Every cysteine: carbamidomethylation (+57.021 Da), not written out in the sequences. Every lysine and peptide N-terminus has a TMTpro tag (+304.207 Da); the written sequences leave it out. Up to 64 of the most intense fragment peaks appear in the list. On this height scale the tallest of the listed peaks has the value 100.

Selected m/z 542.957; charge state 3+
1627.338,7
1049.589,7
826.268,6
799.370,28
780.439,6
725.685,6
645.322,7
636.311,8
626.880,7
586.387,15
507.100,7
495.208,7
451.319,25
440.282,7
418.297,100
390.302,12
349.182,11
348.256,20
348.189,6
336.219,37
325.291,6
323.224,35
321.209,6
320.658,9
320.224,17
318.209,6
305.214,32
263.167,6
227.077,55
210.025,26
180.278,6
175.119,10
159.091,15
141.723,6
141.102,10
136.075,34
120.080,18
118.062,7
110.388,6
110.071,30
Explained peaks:
* 136.075 = imm. Y
* 159.091 = imm. W
* 175.119 = y1
* 305.214 = tag ion
* 349.182 = y3
* 390.302 = a1
* 418.297 = b1
* 586.387 = b3
* 636.311 = y5
* 799.370 = y6
Proposed sequence: LPANQYTWSSR (0.99)
Modifications: only the fixed ones | Molecular formula: C67[13C]7H112N18[15N]2O21 | Theoretical neutral mass: 1625.8486 Da | Backbone bonds with an ion: 6 of 10 | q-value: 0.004 | Protein: Tripeptidyl-peptidase 2 (Tpp2, Q64560) | Organism: Rattus norvegicus | Precursor neutral mass: 1625.849 Da | Residues whose order the peaks leave open: P2-A3, N4-Q5, T7-W8

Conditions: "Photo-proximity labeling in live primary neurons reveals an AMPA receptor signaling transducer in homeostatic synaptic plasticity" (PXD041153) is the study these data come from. The analysed material came from Rattus norvegicus. Sample details: material: primary neurons. Enzymatic digestion was performed using trypsin. Instrument used: Orbitrap Exploris 480. The peak lists were processed by MaxQuant, which moves fragments of known charge to their 1+ m/z.